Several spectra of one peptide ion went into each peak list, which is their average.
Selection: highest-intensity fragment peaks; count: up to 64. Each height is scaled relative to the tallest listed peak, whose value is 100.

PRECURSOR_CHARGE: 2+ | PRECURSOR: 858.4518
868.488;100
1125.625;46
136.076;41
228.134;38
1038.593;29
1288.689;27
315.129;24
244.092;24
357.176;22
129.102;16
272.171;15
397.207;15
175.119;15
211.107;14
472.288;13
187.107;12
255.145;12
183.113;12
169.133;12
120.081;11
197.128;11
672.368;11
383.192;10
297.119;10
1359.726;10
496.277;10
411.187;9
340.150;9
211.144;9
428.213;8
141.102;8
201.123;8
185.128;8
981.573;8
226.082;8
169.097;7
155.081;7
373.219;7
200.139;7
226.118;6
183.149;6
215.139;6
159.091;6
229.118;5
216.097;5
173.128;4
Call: LNEAYSGLPVAEVTPR (confidence 99%)
Modified residues: none | Elemental formula: C76H122N20O25 | Protein's organism: Escherichia coli | Order not shown by the fragments: L1-N2, P9-V10, A11-E12
Peak labels:
- 136.076: Y immonium
- 169.133: int PV-CO
- 173.128: int VT-CO
- 175.119: y1
- 183.113: int VT-H2O
- 183.149: int LP-CO
- 197.128: int PV
- 200.139: a2
- 201.123: int VT
- 211.107: b2-NH3
- 211.144: int LP
- 216.097: int NE-CO
- 226.082: int NE-H2O
- 228.134: b2
- 229.118: int EV
- 244.092: int NE
- 255.145: y2-NH3
- 272.171: y2
- 297.119: int NEA-H2O
- 315.129: int NEA
- 340.150: b3-NH3
- 357.176: b3
- 373.219: y3
- 397.207: int PVAE
- 411.187: b4-NH3
- 428.213: b4
- 472.288: y4
- 496.277: int PVAEV
- 672.368: y6
- 868.488: y8
- 981.573: y9
- 1038.593: y10
- 1125.625: y11
- 1288.689: y12
- 1359.726: y13

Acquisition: The biological material was derived from Escherichia coli. Ion dissociation was performed by HCD.